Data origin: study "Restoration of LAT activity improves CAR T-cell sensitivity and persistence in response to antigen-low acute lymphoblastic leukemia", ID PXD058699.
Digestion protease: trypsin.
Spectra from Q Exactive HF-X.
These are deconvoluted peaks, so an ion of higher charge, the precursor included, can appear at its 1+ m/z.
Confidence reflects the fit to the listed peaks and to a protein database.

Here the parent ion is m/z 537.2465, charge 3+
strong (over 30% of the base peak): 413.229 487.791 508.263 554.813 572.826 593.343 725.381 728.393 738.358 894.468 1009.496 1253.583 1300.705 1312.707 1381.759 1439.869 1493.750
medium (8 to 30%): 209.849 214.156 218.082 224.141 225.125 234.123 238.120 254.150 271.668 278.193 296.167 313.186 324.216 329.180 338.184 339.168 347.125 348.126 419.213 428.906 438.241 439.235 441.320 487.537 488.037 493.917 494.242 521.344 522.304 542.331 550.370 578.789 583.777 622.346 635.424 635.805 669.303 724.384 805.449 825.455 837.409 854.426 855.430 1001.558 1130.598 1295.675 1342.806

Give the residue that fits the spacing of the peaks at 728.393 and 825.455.
It works out to 97.062, which fits proline (P) (residue mass 97.053).

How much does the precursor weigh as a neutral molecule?
Neutral mass: 1608.718 Da; formula: (m/z − 1.00728) × 3.

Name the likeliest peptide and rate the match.
QLNFDS(ph)PADNK(+4)DR(+6) (almost certain)

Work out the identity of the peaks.
y2+ 296.167, y4+ 542.331, y4++ 271.668, y5++ 329.180, y6+ 728.393, y7+ 825.455, y7++ 413.229, y8-H3PO4+ 894.468, y9-H3PO4+ 1009.496, y10-H3PO4++ 578.789, y11-H3PO4++ 635.805, b2-H2O+ 224.141, b2-NH3+ 225.125, b3-H2O+ 338.184, b3-NH3+ 339.168, a2+ 214.156

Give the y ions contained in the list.
y2, y4, y5, y6 and y7.

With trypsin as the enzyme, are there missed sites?
Missed sites: 0.

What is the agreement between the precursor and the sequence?
The error is -0.1 ppm, given a calculated m/z of 537.2466.

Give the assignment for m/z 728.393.
The peak at m/z 728.393 belongs to y6+, i.e. the last 6 residues (ADNKDR), charge 1+.